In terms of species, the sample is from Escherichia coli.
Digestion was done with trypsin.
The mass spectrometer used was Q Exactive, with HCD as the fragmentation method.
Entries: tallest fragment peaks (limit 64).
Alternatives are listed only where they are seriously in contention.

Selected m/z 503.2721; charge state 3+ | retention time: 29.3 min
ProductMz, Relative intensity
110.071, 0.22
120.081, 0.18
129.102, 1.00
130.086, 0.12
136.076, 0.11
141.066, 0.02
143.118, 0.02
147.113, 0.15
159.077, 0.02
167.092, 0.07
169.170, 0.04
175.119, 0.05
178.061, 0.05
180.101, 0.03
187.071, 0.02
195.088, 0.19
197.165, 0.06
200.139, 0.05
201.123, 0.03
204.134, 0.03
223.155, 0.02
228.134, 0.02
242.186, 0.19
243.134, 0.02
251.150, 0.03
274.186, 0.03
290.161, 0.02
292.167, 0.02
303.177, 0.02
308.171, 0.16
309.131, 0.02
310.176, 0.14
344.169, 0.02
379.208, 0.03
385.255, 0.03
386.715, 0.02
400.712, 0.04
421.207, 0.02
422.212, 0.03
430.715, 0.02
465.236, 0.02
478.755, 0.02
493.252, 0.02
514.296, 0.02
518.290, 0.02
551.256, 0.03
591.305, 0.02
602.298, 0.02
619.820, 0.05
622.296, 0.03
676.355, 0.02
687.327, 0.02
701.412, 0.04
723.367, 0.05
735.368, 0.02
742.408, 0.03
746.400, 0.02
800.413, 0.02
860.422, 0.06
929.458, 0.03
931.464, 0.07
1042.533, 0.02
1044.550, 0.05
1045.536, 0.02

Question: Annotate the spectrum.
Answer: {"y1": 147.11, "y2": 310.18, "y6": 723.37, "y7": 860.42, "y7^2": 430.72, "y8": 931.46, "y9": 1044.55, "y10^2": 591.31, "y11^2": 619.82, "y12^2": 676.36, "b9^2": 478.76, "y1-NH3": 130.09, "y2-H2O": 292.17, "y3-H2O": 421.21, "a1": 129.10, "a2": 242.19, "GH-CO internal": 167.09, "GH internal": 195.09, "NL-CO internal": 200.14, "HL-CO internal": 223.16, "NL internal": 228.13, "LE internal": 243.13, "HL internal": 251.15, "IGH internal": 308.17, "HGN internal": 309.13, "GHLA internal": 379.21, "HGNL internal": 422.21, "imm(H)": 110.07, "imm(Y)": 136.08}

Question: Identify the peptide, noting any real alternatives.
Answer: (cam)-VIGHLAHGNLEYK, probability 0.85

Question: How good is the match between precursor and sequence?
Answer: Since the calculated m/z is 503.2720, the error works out to +0.1 ppm.

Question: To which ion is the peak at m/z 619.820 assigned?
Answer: You are looking at y11^2 at m/z 619.820, which corresponds to the last 11 residues (GHLAHGNLEYK), charge 2+.

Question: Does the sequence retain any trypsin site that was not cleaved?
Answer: No missed cleavages.